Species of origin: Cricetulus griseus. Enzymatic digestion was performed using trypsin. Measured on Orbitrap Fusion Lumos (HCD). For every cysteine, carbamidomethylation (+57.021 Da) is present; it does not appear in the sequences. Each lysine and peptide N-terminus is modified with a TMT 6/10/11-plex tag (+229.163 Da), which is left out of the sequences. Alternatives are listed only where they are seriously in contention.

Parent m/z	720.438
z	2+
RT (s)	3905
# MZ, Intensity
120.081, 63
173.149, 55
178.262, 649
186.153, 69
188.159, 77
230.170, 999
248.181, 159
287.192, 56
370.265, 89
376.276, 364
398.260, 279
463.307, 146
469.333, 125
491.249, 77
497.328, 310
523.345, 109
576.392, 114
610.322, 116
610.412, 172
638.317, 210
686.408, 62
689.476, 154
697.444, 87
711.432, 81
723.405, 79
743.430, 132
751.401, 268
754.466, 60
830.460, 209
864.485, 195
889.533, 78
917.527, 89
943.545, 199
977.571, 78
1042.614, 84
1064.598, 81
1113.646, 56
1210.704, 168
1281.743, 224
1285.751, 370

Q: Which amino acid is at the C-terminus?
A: Lysine, written K.

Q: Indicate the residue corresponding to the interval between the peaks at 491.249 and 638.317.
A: The match is phenylalanine (F): gap 147.068, residue mass 147.068.

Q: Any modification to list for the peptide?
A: No, there is none to report.

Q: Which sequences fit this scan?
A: TCFIILSK
Match confidence: 0.95

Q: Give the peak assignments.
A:
376.276	y1
463.307	y2
576.392	y3
689.476	y4
491.249	b2
638.317	b3
751.401	b4
864.485	b5
977.571	b6
1064.598	b7
610.322	a3
723.405	a4
711.432	p-H2O++
120.081	imm F
230.170	whole tag
Looks chimeric with: PAVLSGYFK/2 at m/z 720.44, with b2 398.260, b3 497.328, y2 523.345, b4 610.412, y3 686.408, b5 697.444, y4 743.430, b6 754.466, y5 830.460, b7 917.527, y6 943.545, y7 1042.614, y8 1113.646